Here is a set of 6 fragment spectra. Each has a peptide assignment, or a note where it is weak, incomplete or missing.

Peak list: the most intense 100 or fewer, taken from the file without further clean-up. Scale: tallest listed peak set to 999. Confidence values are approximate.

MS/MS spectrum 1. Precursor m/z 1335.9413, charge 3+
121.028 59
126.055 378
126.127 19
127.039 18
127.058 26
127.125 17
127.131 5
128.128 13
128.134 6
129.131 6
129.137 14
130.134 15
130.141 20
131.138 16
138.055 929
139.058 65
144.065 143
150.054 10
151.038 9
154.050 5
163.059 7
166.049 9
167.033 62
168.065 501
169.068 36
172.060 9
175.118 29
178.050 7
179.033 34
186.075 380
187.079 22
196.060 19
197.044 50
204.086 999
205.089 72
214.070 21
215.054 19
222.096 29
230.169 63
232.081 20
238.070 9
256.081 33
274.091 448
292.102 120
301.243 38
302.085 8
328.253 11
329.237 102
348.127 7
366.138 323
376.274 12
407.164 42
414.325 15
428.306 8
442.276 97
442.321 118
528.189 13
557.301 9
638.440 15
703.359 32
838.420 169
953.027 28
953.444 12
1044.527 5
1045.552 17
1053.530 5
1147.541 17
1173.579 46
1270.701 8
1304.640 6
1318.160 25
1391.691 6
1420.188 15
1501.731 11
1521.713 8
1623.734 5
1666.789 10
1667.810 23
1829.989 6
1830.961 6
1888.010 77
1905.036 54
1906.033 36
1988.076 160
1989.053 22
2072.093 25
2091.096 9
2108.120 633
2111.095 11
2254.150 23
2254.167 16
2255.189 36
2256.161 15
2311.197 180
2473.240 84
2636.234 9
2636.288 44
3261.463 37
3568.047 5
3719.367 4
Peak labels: 126.127 (reporter) | 127.125 (reporter) | 127.131 (reporter) | 128.128 (reporter) | 128.134 (reporter) | 129.131 (reporter) | 129.137 (reporter) | 130.134 (reporter) | 130.141 (reporter) | 131.138 (reporter) | 138.055 (HexNAc fragment) | 139.058 (HexNAc fragment isotope) | 144.065 (HexNAc fragment) | 168.065 (HexNAc-2H2O) | 169.068 (HexNAc-2H2O isotope) | 175.118 (y1) | 186.075 (HexNAc-H2O) | 187.079 (HexNAc-H2O isotope) | 204.086 (HexNAc) | 205.089 (HexNAc isotope) | 230.169 (whole tag) | 274.091 (NeuAc-H2O) | 292.102 (NeuAc) | 301.243 (a1) | 329.237 (b1) | 366.138 (HexHexNAc) | 414.325 (a2) | 442.321 (b2) | 528.189 (Hex2HexNAc) | 638.440 (b4) | 838.420 (y6) | 953.027 (Y0++) | 953.444 (y7) | 1318.160 (Y4++) | 1905.036 (Y0) | 1906.033 (Y0 isotope) | 2108.120 (Y1) | 2254.167 (Y1+Fuc) | 2255.189 (Y1+Fuc isotope) | 2311.197 (Y2) | 2473.240 (Y3)
Suggested sequence: [+229.1629]-VLPVN[+2100.7615]VTDYC[+57.0215]QLVR
Certainty: 0.90
Explained intensity: 77%

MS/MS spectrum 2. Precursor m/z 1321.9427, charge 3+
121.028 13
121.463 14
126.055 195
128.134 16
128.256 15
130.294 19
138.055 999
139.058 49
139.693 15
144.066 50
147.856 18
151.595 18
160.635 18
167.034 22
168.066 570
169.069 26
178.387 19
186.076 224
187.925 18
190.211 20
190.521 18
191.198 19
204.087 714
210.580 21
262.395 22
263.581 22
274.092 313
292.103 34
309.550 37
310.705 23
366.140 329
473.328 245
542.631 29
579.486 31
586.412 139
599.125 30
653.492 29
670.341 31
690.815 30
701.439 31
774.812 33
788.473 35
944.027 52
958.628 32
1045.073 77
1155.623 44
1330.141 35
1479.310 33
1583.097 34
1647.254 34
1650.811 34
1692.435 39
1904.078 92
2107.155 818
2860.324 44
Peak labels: 128.134 (reporter) | 138.055 (HexNAc fragment) | 139.058 (HexNAc fragment isotope) | 144.066 (HexNAc fragment) | 168.066 (HexNAc-2H2O) | 169.069 (HexNAc-2H2O isotope) | 186.076 (HexNAc-H2O) | 204.087 (HexNAc) | 274.092 (NeuAc-H2O) | 292.103 (NeuAc) | 366.140 (HexHexNAc) | 473.328 (y2) | 586.412 (y3) | 701.439 (b5) | 788.473 (y5) | 1155.623 (Y2++) | 1904.078 (Y0) | 2107.155 (Y1)
Suggested sequence: [+229.1629]-ATVSINDSVSDLPK[+229.1629] carrying about 2060 Da of N-glycan of unsettled composition
Certainty: 0.90

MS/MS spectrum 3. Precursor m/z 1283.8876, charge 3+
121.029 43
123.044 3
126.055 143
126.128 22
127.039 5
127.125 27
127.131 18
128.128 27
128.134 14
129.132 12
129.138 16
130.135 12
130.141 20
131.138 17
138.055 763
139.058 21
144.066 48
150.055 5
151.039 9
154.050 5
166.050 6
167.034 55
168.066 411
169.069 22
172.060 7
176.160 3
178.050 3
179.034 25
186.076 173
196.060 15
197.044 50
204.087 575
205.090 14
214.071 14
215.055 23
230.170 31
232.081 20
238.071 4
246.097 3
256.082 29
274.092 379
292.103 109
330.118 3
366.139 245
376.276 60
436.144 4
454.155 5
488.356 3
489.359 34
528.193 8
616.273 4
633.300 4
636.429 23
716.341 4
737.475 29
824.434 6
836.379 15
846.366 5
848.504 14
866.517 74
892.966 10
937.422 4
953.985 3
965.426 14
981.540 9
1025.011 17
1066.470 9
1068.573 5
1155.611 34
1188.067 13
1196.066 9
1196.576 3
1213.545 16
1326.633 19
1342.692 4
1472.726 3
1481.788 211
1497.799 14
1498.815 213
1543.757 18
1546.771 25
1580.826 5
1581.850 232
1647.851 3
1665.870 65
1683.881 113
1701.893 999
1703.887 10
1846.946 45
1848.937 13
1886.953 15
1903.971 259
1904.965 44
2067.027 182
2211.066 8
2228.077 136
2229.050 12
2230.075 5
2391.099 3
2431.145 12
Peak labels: 126.128 (reporter) | 127.125 (reporter) | 127.131 (reporter) | 128.128 (reporter) | 128.134 (reporter) | 129.132 (reporter) | 129.138 (reporter) | 130.135 (reporter) | 130.141 (reporter) | 131.138 (reporter) | 138.055 (HexNAc fragment) | 139.058 (HexNAc fragment isotope) | 144.066 (HexNAc fragment) | 168.066 (HexNAc-2H2O) | 169.069 (HexNAc-2H2O isotope) | 186.076 (HexNAc-H2O) | 204.087 (HexNAc) | 205.090 (HexNAc isotope) | 230.170 (whole tag) | 274.092 (NeuAc-H2O) | 292.103 (NeuAc) | 366.139 (HexHexNAc) | 376.276 (y1) | 489.359 (y2) | 636.429 (y3) | 737.475 (y4) | 848.504 (y5-H2O) | 866.517 (y5) | 1155.611 (y8) | 1498.815 (Y0) | 1701.893 (Y1) | 2067.027 (Y3)
Suggested sequence: [+229.1629]-NSSDETFLK[+229.1629] carrying about 2351 Da of N-glycan of unsettled composition
Certainty: 0.90

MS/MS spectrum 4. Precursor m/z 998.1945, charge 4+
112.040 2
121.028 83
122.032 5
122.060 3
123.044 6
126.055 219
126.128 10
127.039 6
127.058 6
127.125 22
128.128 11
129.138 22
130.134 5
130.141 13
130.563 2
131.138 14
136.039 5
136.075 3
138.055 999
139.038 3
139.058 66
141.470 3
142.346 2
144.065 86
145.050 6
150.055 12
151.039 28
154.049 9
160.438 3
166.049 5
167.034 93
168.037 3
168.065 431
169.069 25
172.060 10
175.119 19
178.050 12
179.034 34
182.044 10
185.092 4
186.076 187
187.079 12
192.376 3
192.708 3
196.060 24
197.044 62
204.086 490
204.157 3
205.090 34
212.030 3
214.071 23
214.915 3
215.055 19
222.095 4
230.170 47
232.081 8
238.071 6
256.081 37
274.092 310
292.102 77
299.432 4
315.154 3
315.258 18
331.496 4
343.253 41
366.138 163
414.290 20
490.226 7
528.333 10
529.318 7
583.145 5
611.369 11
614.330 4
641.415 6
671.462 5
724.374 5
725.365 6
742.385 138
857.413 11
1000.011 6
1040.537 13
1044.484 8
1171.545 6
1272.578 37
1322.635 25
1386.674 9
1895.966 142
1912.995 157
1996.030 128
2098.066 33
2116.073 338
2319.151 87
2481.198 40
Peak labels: 126.128 (reporter) | 127.125 (reporter) | 128.128 (reporter) | 129.138 (reporter) | 130.134 (reporter) | 130.141 (reporter) | 131.138 (reporter) | 138.055 (HexNAc fragment) | 139.058 (HexNAc fragment isotope) | 144.065 (HexNAc fragment) | 168.065 (HexNAc-2H2O) | 169.069 (HexNAc-2H2O isotope) | 175.119 (y1) | 186.076 (HexNAc-H2O) | 187.079 (HexNAc-H2O isotope) | 204.086 (HexNAc) | 205.090 (HexNAc isotope) | 230.170 (whole tag) | 274.092 (NeuAc-H2O) | 292.102 (NeuAc) | 315.258 (a1) | 343.253 (b1) | 366.138 (HexHexNAc) | 414.290 (b2) | 528.333 (b3) | 742.385 (y5) | 857.413 (y6) | 1272.578 (y10) | 1912.995 (Y0) | 2116.073 (Y1) | 2319.151 (Y2) | 2481.198 (Y3)
Suggested sequence: [+229.1629]-LAN[+2075.7299]LTQGEDQYYLR at M+1
Certainty: 0.90
Explained intensity: 77%

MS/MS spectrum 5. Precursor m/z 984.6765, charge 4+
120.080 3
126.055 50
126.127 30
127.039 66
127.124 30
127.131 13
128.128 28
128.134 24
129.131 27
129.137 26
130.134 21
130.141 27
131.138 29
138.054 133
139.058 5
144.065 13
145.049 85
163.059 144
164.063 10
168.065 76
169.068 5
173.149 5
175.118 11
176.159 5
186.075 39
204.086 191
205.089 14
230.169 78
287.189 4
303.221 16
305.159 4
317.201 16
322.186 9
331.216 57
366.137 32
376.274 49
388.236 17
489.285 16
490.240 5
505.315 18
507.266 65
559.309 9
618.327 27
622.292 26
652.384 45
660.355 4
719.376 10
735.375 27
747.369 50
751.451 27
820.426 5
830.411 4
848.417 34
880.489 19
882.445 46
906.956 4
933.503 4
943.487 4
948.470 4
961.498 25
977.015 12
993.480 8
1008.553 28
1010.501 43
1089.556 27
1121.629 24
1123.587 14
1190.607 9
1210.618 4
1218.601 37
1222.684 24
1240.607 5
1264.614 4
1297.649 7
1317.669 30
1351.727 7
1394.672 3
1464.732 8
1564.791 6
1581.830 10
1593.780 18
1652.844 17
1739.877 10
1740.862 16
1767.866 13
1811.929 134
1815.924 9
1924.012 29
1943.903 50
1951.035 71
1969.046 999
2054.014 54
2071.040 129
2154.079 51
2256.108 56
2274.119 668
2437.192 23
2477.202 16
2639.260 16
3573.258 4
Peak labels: 126.127 (reporter) | 127.124 (reporter) | 127.131 (reporter) | 128.128 (reporter) | 128.134 (reporter) | 129.131 (reporter) | 129.137 (reporter) | 130.134 (reporter) | 130.141 (reporter) | 131.138 (reporter) | 138.054 (HexNAc fragment) | 139.058 (HexNAc fragment isotope) | 144.065 (HexNAc fragment) | 168.065 (HexNAc-2H2O) | 169.068 (HexNAc-2H2O isotope) | 175.118 (y1) | 186.075 (HexNAc-H2O) | 204.086 (HexNAc) | 205.089 (HexNAc isotope) | 230.169 (whole tag) | 303.221 (a1) | 331.216 (b1) | 366.137 (HexHexNAc) | 507.266 (y4) | 622.292 (y5) | 735.375 (y6) | 882.445 (y7) | 1010.501 (y8) | 1123.587 (y9) | 2071.040 (Y0) | 2274.119 (Y1) | 2477.202 (Y2) | 2639.260 (Y3)
Suggested sequence: [+229.1629]-TPMTN[+1864.6342]SSIQFLDNAFR
Certainty: 0.90
Explained intensity: 43%

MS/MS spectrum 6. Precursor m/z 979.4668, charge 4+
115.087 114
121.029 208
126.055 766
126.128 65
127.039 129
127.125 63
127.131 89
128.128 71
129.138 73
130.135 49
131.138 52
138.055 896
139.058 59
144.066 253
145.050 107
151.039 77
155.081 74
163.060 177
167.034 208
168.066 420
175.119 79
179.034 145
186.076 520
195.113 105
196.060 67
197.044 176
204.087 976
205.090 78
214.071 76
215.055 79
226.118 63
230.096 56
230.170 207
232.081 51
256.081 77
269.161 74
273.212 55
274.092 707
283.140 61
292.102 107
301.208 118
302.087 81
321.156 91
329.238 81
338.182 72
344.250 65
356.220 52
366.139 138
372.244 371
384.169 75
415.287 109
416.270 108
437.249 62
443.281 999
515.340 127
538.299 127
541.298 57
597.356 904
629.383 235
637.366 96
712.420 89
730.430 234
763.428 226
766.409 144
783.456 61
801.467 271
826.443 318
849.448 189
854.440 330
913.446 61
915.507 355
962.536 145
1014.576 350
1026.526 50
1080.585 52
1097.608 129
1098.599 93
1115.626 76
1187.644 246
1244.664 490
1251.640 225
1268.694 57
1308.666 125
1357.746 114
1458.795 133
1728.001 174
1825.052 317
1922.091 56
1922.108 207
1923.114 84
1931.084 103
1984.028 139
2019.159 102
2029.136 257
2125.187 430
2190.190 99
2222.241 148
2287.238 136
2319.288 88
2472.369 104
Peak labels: no ion series assigned
Suggested sequence: no confident match

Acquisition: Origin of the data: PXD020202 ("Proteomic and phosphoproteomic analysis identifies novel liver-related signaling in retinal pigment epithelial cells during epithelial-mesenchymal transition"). Sample species: Homo sapiens. The study examines early signaling and protein abundance changes during epithelial-mesenchymal transition of human induced pluripotent stem cell-derived retinal pigment epithelium monolayers. EMT was induced by enzymatic dissociation or by co-treatment with TGF-beta and TNF-alpha, and the proteome and phosphoproteome were measured at 1 hour and 12 hours. Ten samples were multiplexed with TMT 10-plex. The protease used was trypsin. Run on Q Exactive. Multiply charged fragments may be listed at their singly charged m/z, since the data were charge-deconvoluted.